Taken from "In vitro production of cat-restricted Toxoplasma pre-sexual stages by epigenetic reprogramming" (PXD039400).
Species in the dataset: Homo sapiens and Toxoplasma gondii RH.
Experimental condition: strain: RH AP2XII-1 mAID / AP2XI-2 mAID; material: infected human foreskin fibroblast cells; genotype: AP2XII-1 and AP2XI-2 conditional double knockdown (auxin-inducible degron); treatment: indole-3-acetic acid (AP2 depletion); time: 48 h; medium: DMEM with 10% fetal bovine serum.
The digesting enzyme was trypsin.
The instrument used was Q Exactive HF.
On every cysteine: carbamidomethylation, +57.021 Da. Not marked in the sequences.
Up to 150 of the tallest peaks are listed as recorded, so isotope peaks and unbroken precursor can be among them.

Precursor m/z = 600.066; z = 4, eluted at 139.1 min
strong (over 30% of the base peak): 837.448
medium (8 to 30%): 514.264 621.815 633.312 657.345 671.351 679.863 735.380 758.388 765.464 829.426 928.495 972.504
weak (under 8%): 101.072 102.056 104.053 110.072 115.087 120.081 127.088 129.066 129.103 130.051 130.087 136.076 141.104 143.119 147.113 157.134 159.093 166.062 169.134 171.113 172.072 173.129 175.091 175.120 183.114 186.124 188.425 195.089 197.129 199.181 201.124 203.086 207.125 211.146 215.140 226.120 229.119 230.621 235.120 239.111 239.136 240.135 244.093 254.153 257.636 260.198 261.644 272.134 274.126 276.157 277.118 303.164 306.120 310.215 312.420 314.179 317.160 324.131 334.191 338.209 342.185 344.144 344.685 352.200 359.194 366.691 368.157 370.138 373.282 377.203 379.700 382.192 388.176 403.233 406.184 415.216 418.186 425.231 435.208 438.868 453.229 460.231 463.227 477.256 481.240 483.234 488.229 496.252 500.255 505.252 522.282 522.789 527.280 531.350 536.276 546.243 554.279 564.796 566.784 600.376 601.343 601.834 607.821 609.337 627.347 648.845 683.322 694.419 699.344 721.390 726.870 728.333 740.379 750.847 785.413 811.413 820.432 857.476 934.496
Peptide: [Gln->pyro-Glu]-QLLLDRDPHGNVQVAMIHTEK, probability 99%
Molecular formula: C104H169N31O32S
Theoretical neutral mass: 2396.2271 Da
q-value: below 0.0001
Protein's organism: Toxoplasma gondii
Precursor neutral mass: 2396.235 Da
Stretches of unproven order: Q1-L3, L4-D7, H9-G10
Fragment matches: {"101.072": "imm(Q)", "102.056": "imm(E)", "104.053": "imm(M)", "110.072": "imm(H)", "129.103": "y1-H2O", "130.087": "y1-NH3", "143.119": "int VA-CO", "147.113": "y1", "171.113": "int VA", "172.072": "int GN", "175.091": "int AM-CO", "195.089": "int HG", "197.129": "a2", "201.124": "int LD-CO", "203.086": "int AM", "207.125": "int PH-CO", "229.119": "int LD", "235.120": "int PH", "257.636": "y4++", "272.134": "int DR", "276.157": "y2", "310.215": "a3", "314.179": "y5++", "334.191": "int IHT-H2O", "338.209": "b3", "352.200": "int IHT", "359.194": "y3-H2O", "368.157": "int HTE", "377.203": "y3", "379.700": "y6++", "382.192": "int MIH", "406.184": "int PHGN", "415.216": "y7++", "453.229": "int AMIH", "481.240": "int IHTE", "496.252": "y4-H2O", "505.252": "int PHGNV", "514.264": "y4", "527.280": "b9-H2O++", "564.796": "b10++", "609.337": "y5-H2O", "621.815": "b11++", "627.347": "y5", "633.312": "int PHGNVQ", "671.351": "b12++", "726.870": "b13-NH3++", "735.380": "b13++", "740.379": "y6-H2O", "758.388": "y6", "811.413": "y7-H2O", "820.432": "b15++", "829.426": "y7", "837.448": "b7", "928.495": "y8", "934.496": "b8"}